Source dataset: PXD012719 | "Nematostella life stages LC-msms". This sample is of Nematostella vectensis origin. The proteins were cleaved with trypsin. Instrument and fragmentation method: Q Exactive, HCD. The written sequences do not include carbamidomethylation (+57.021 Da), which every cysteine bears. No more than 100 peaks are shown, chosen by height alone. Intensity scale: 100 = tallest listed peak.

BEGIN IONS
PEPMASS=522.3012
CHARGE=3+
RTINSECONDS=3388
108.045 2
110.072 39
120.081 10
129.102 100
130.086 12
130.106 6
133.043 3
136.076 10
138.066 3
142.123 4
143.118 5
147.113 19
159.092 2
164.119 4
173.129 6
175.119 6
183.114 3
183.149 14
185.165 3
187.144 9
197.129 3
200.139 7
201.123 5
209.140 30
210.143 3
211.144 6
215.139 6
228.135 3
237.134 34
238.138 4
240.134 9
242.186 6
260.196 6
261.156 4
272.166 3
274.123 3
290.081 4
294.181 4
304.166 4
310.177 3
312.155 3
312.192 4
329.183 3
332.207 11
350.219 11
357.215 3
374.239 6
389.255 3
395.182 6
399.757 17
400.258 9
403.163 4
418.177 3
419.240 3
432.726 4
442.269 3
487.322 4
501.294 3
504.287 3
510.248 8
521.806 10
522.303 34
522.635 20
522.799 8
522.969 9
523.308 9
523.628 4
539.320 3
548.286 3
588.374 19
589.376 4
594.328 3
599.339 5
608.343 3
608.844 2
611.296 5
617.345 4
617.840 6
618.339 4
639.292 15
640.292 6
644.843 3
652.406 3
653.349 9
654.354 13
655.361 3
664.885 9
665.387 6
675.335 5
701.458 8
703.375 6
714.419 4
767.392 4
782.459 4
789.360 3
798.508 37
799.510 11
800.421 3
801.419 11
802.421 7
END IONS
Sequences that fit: {"HVICEKPITLNLK": "99%"}
PTMs: only the fixed ones
Chemical formula: C70H121N19O19S
Monoisotopic mass: 1563.8807 Da
Share of listed intensity explained: 76%
Cleavages seen: 12 of 12
From protein: Trans-1,2-dihydrobenzene-1,2-diol dehydrogenase (NEMVEDRAFT_v1g172894, A7SPL2)
Position in protein: 94-106
Protein's organism: Nematostella vectensis
Measured neutral mass: 1563.882 Da
Order taken from the database: none
Annotated peaks: Imm-H 110.07; y1-H2O 129.10; y1-NH3 130.09; y1-H2O isotope 130.11; Imm-C(cam) 133.04; y1 147.11; internal PI-CO 183.15; internal IT-CO 187.14; internal IT-H2O 197.13; internal LN-CO 200.14; a2 209.14; a2 isotope 210.14; internal PI 211.14; internal IT 215.14; internal LN 228.14; b2 237.13; b2 isotope 238.14; y2-H2O 242.19; y2 260.20; internal IC 274.12; internal CE 290.08; internal PIT-H2O 294.18; internal PIT 312.19; internal TLN 329.18; b3-H2O 332.21; b3 350.22; y3-NH3 357.22; y3 374.24; y7^2+ 399.76; y7^2+ isotope 400.26; internal ICE 403.16; internal CEK 418.18; b7^2+ 432.73; internal ITLN 442.27; y4 487.32; b4 510.25; precursor^3+ 522.30; precursor^3+ isotope 522.64; precursor^3+ 2nd isotope 522.97; precursor^3+ 3rd isotope 523.31; internal PITLN 539.32; y5 588.37; y5 isotope 589.38; y10-H2O^2+ 599.34; y10^2+ 608.34; y10^2+ isotope 608.84; a5 611.30; b5 639.29; b5 isotope 640.29; b11-NH3^2+ 644.84; internal PITLNL 652.41; b11^2+ 653.35; y11^2+ 664.89; y11^2+ isotope 665.39; y6 701.46; y12^2+ 714.42; b6 767.39; y7 798.51; y7 isotope 799.51